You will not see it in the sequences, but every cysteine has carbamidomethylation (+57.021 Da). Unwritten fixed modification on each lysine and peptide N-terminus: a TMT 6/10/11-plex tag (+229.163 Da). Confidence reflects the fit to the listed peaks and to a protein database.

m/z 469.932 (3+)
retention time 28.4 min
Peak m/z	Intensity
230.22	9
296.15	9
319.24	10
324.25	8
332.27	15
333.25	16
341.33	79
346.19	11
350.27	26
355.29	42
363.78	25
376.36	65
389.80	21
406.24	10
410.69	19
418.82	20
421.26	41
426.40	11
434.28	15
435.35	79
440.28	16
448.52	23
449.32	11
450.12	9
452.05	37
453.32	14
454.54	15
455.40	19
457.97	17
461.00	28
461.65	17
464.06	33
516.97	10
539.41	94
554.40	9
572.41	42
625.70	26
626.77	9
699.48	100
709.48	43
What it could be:
* LQTHCYK (prob. 95%)
PTMs: only the fixed ones | Backbone bonds with an ion: 4 of 6 | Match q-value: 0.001 | Species: Homo sapiens | Measured neutral mass: 1406.774 Da | Stretches of unproven order: L1-T3
Assignments: 355.29 = b4^2+, 376.36 = y1, 418.82 = y4^2+, 426.40 = b5-H2O^2+, 435.35 = b5^2+, 453.32 = b2-H2O, 464.06 = precursor-H2O^3+, 516.97 = b6^2+, 539.41 = y2, 554.40 = b3-H2O, 572.41 = b3, 699.48 = y3, 709.48 = b4

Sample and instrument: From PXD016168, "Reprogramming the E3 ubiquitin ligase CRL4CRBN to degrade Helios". In terms of species, the sample is from Homo sapiens. Recorded for this sample: run type: fraction series; strain: Jurkat; material: cells; health: T-cell acute lymphoblastic leukemia cell line; time: 4 hours; tmt channels: vehicle (DMSO) x3, ALV1 1 µM, ALV2 1 µM; fraction: 18. Digestion: trypsin. Fragment spectra were generated by CID and measured on Orbitrap Fusion Lumos. MS2 resolution: low (0.5 m/z tolerance).